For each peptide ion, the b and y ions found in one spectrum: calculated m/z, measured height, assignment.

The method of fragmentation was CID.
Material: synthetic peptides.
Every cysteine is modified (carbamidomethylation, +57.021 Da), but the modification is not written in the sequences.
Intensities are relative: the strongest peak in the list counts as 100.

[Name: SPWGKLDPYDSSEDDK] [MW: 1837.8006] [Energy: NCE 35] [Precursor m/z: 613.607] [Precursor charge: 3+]
ProductMz  int [%]    ion
827.865    100        y14++
528.212    81         y9++
734.826    50         y13++
795.300    49         y7+
784.399    41         b7+
580.275    38         b10++
789.341    36         b14++
522.761    35         b9++
680.273    32         y6+
1055.416   25         y9+
392.703    22         b7++
593.241    21         y5+
262.140    16         y2+
371.171    10         b3+
846.855    7          b15++
441.229    7          b8++
706.315    7          y12++
669.372    6          b6+
506.209    6          y4+
556.288    5          b5+
479.685    5          y8++
958.364    5          y8+
667.307    5          b12++
185.092    4          b2+
377.167    4          y3+
876.392    3          y15++
428.193    3          b4+
881.452    3          b8+
340.640    3          y6++
398.154    2          y7++
623.791    2          b11++
1044.515   2          b9+
335.190    2          b6++
1159.542   2          b10+
1170.443   1          y10+
297.124    1          y5++
1283.527   1          y11+
642.267    1          y11++
1246.574   1          b11+
189.087    1          y3++
1411.622   1          y12+

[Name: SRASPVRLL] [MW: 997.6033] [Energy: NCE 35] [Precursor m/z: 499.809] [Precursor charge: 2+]
ProductMz  int [%]    ion
377.720    100        b7++
755.477    64         y7+
597.408    33         y5+
434.262    32         b8++
598.331    32         b6+
684.440    26         y6+
244.140    15         b2+
402.210    14         b4+
245.186    9          y2+
456.293    9          y8++
401.287    6          y3+
299.669    6          b6++
250.135    5          b5++
315.178    4          b3+
754.432    2          b7+
299.208    2          y5++
867.516    2          b8+
500.355    1          y4+

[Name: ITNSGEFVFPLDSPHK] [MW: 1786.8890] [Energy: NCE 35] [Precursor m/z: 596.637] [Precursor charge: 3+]
ProductMz  int [%]    ion
787.386    100        y14++
837.910    30         y15++
793.420    24         y7+
397.214    17         y7++
470.748    8          y8++
940.489    7          y8+
848.415    7          b8+
215.139    6          b2+
416.214    3          b4+
658.338    3          y11++
696.367    2          y6+
468.257    2          y4+
583.283    2          y5+
749.346    2          b7+
995.483    2          b9+
520.282    2          y9++
821.399    2          b15++
1039.557   1          y9+
234.632    1          y4++
1186.625   1          y10+
473.235    1          b5+
329.182    1          b3+
381.224    1          y3+
284.172    1          y2+
1320.647   1          b12+
602.278    1          b6+
1315.668   1          y11+
1372.690   1          y12+
1092.536   1          b10+
1205.620   1          b11+